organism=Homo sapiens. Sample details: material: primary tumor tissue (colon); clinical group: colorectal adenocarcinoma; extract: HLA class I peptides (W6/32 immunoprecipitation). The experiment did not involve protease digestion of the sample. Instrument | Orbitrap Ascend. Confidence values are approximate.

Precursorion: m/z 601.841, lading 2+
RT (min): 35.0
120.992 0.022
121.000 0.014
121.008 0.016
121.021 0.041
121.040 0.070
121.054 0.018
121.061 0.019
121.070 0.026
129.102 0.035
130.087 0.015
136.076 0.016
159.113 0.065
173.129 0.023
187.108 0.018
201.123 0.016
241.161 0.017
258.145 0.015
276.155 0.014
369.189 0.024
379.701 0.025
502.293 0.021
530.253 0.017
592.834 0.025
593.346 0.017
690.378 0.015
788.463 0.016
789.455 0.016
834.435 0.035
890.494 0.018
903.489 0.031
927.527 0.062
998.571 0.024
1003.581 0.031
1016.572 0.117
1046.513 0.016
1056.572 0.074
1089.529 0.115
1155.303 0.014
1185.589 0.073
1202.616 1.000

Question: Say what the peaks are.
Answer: y2 +EK 276.16, y6 788.46, y7 +D 903.49, y8 +I 1016.57, b2 +SV 187.11, b8 927.53, b9 +E 1056.57, y1-H2O 129.10, y1-NH3 130.09, y2-H2O 258.15, y8-H2O 998.57, a2 159.11, prec-H2O 2+ 592.83

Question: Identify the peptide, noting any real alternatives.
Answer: SVIDDRLKEK
Confidence in the match: secure, 99%

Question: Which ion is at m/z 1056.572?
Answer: The peak at m/z 1056.572 is b9: the first 9 residues (SVIDDRLKE), charge 1+.

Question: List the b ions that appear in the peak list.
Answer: b2, b8 and b9.

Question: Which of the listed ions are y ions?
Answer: y2, y6, y7 and y8.